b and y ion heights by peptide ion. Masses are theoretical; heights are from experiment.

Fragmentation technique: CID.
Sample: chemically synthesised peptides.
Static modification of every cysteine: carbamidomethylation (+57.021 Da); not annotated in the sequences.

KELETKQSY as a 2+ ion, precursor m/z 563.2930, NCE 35
[182.081,24] <y1>
[258.145,18] <b2>
[269.113,52] <y2>
[365.211,2] <b6^2+>
[371.229,24] <b3>
[397.172,20] <y3>
[429.240,16] <b7^2+>
[472.756,68] <b8^2+>
[500.271,42] <b4>
[525.267,26] <y4>
[601.319,36] <b5>
[626.314,82] <y5>
[729.414,100] <b6>
[755.357,40] <y6>
[857.473,44] <b7>
[868.441,100] <y7>
[944.505,8] <b8>
[997.484,92] <y8>

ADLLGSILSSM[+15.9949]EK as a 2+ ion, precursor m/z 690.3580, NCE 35
[276.155,4] <y2>
[300.155,20] <b3>
[355.673,2] <y6^2+>
[412.215,2] <y7^2+>
[413.239,15] <b4>
[423.191,14] <y3>
[455.731,2] <y8^2+>
[470.261,8] <b5>
[484.242,2] <y9^2+>
[510.223,39] <y4>
[540.784,6] <y10^2+>
[557.293,11] <b6>
[597.255,100] <y5>
[654.839,9] <y12^2+>
[670.377,33] <b7>
[710.339,80] <y6>
[783.461,33] <b8>
[823.423,23] <y7>
[870.493,24] <b9>
[910.455,30] <y8>
[957.525,5] <b10>
[967.477,93] <y9>
[1080.561,13] <y10>
[1104.561,4] <b11>
[1233.603,8] <b12>

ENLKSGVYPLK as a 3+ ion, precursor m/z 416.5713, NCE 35
[147.113,2] <y1>
[179.128,10] <y3^2+>
[260.197,46] <y2>
[310.194,11] <y5^2+>
[338.705,18] <y6^2+>
[357.177,73] <b3>
[382.221,25] <y7^2+>
[446.232,42] <b8^2+>
[502.811,18] <y9^2+>
[520.313,100] <y4>
[559.832,1] <y10^2+>
[572.304,1] <b5>
[619.381,11] <y5>
[676.403,3] <y6>
[763.435,1] <y7>